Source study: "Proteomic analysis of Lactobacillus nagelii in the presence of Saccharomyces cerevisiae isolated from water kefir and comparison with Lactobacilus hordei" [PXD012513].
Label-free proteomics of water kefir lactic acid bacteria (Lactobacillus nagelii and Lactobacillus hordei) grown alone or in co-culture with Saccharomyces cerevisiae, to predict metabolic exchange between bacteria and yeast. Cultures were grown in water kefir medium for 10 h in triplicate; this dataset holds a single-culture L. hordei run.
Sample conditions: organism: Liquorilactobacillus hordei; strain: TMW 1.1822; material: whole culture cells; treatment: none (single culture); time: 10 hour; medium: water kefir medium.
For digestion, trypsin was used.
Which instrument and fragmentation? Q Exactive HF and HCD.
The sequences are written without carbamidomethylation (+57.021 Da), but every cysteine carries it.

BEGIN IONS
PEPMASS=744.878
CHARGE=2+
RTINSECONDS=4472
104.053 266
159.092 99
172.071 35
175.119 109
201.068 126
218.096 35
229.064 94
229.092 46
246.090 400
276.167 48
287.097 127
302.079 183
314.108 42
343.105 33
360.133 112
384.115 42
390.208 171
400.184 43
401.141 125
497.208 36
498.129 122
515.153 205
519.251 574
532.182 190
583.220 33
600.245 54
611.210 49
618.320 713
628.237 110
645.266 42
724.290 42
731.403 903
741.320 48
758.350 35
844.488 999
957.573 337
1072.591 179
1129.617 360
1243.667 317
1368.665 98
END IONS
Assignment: MNNGDILLVENTR (prob. 0.99)
Chemical formula: C61H105N19O22S; Share of listed intensity explained: 88%; Bonds covered: 11 of 12; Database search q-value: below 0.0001; Protein match: Phosphoglycerate kinase (pgk, A0A3Q8C902); Protein positions: 107-119; Protein's organism: Liquorilactobacillus hordei; Precursor neutral mass: 1487.741 Da; Stretches of unproven order: M1-N2
Peak labels: 175.119: y1 | 276.167: y2 | 390.208: y3 | 519.251: y4 | 618.320: y5 | 731.403: y6 | 844.488: y7 | 957.573: y8 | 1072.591: y9 | 1129.617: y10 | 1243.667: y11 | 246.090: b2 | 360.133: b3 | 532.182: b5 | 645.266: b6 | 758.350: b7 | 229.064: b2-NH3 | 343.105: b3-NH3 | 515.153: b5-NH3 | 628.237: b6-NH3 | 741.320: b7-NH3 | 218.096: a2 | 172.071: internal NG | 229.092: internal NN | 287.097: internal NGD | 400.184: internal NGDI | 401.141: internal NNGD | 104.053: imm(M)